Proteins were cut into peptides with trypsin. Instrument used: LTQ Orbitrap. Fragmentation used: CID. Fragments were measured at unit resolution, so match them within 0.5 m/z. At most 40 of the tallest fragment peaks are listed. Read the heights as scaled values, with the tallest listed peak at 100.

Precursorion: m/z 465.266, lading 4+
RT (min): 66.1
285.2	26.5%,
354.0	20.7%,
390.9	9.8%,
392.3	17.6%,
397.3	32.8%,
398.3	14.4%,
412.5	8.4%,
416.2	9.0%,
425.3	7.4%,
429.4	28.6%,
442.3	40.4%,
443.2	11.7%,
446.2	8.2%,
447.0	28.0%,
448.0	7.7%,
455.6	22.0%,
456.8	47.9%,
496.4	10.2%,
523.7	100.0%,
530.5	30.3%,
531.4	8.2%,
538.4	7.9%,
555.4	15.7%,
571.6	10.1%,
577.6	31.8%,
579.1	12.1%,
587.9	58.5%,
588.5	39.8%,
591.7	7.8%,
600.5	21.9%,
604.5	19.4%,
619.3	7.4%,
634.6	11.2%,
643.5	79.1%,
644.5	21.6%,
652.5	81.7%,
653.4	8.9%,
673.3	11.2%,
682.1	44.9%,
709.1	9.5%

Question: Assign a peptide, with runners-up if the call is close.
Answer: KLSILEDGKTNYVLHK, 99%

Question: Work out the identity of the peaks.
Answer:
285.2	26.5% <?>,
354.0	20.7% <?>,
390.9	9.8% <?>,
392.3	17.6% <?>,
397.3	32.8% <y3>,
398.3	14.4% <?>,
412.5	8.4% <?>,
416.2	9.0% <?>,
425.3	7.4% <b4-NH3>,
429.4	28.6% <?>,
442.3	40.4% <b4>,
443.2	11.7% <b4 isotope>,
446.2	8.2% <?>,
447.0	28.0% <?>,
448.0	7.7% <?>,
455.6	22.0% <?>,
456.8	47.9% <?>,
496.4	10.2% <y4>,
523.7	100.0% <?>,
530.5	30.3% <y9 2+>,
531.4	8.2% <?>,
538.4	7.9% <b5-NH3>,
555.4	15.7% <b5>,
571.6	10.1% <?>,
577.6	31.8% <y15 3+>,
579.1	12.1% <?>,
587.9	58.5% <y10 2+>,
588.5	39.8% <?>,
591.7	7.8% <?>,
600.5	21.9% <b11 2+>,
604.5	19.4% <?>,
619.3	7.4% <?>,
634.6	11.2% <?>,
643.5	79.1% <?>,
644.5	21.6% <?>,
652.5	81.7% <y11 2+>,
653.4	8.9% <?>,
673.3	11.2% <?>,
682.1	44.9% <b12 2+>,
709.1	9.5% <y12 2+>

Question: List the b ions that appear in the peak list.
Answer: b4, b5, b11 and b12.